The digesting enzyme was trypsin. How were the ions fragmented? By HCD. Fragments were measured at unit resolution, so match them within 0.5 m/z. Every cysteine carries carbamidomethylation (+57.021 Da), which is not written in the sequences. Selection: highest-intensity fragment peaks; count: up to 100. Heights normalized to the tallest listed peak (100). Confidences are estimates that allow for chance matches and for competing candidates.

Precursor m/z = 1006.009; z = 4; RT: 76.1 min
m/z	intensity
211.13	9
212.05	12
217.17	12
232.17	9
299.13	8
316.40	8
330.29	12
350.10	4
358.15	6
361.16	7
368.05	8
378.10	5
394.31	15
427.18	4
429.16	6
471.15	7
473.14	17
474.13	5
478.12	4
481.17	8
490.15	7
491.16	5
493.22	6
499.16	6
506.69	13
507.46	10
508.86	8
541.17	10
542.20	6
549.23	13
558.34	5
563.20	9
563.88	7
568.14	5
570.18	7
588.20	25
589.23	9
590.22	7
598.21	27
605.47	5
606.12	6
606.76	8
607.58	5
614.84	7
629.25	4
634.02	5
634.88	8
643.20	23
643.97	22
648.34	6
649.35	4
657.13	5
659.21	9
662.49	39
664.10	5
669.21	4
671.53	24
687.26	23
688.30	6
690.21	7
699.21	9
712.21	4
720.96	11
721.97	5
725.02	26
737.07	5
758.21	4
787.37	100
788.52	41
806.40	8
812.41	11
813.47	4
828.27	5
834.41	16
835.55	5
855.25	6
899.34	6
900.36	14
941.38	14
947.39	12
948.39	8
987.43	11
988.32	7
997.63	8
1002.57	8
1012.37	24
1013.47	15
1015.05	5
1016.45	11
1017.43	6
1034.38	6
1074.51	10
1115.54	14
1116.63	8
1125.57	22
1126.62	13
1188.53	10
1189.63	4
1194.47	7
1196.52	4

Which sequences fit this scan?
LGPYHMIEALSEVPIFDDVFLSVYPNSSLPSLEEGR
Assignment confidence: 99%

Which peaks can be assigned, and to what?
- y2, 232.17
- y3, 361.16
- y4, 490.15
- y6, 690.21
- y7, 787.37
- y7++, 394.31
- y8, 900.36
- y9, 987.43
- y10, 1074.51
- y11, 1188.53
- y13++, 725.02
- y18++, 997.63
- b5, 568.14
- b6, 699.21
- b7, 812.41
- b8, 941.38
- b9, 1012.37
- b9++, 506.69
- b10, 1125.57
- b10++, 563.20
- b11++, 606.76
- b12++, 671.53
- b13++, 720.96
- y4-NH3, 473.14
- b12-H2O++, 662.49
- y4-NH3 M+1, 474.13
- y7 M+1, 788.52
- b7 M+1, 813.47
- y9 M+1, 988.32
- b9 M+1, 1013.47
- b10 M+1, 1126.62
- y11 M+1, 1189.63

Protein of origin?
Bifunctional homocysteine S-methyltransferase/5,10-methylenetetrahydrofolate reductase (yitJ, O06745), residues 202 to 237.